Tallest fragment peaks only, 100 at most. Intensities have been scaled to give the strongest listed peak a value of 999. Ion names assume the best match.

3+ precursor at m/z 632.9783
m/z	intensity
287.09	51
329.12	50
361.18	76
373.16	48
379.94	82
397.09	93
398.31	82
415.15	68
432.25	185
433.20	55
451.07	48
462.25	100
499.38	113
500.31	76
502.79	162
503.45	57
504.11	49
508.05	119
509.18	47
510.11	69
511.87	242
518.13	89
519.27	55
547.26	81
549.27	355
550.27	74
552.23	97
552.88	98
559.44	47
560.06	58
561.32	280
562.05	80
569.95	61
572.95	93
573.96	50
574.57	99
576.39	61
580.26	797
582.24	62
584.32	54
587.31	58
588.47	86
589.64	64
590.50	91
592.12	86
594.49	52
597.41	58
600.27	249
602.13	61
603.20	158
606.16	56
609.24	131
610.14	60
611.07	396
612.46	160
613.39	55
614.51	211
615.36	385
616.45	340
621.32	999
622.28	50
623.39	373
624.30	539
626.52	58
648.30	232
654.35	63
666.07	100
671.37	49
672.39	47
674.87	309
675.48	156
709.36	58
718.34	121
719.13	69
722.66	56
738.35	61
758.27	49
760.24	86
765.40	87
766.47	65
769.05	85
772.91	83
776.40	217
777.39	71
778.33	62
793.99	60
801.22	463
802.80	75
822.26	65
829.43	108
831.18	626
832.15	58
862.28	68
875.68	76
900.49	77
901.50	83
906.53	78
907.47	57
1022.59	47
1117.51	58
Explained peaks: y3 +GER 361.18, y4 +T 462.25, y5 +S 549.27, y6 +V 648.30, y7 +Q 776.40, b9 1022.59, b9++ 511.87, b10++ +V 561.32, b12++ +QV 674.87, b13++ +S 718.34, b14++ +T 769.05, b9-H2O++ 502.79, b10-H2O++ 552.23, b12-H2O++ 666.07, y5 isotope 550.27, y7 isotope 777.39
Rank 1: TQERDGYTAVQVSTGER - 98%
Modifications: none | Formula: C77H125N25O31 | Precursor error: +8.3 ppm | Explained intensity: 19% | Backbone bonds with an ion: 6 of 16 | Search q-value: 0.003 | Taxon: Acidithiobacillus caldus | Observed mass: 1895.913 Da

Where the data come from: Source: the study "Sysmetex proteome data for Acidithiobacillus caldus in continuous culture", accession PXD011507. Organism of origin: Acidithiobacillus caldus. Conditions of this sample: strain: DSM 8584; genome: GCF_000175575.2; setting: axenic continuous culture, 38 °C; medium: Mackintosh basal salt medium with 5 mM potassium tetrathionate, pH 2.0. The proteins underwent trypsin digestion. Spectra from LTQ Orbitrap Elite, fragmentation method CID. Fragments were measured at unit resolution, so match them within 0.5 m/z.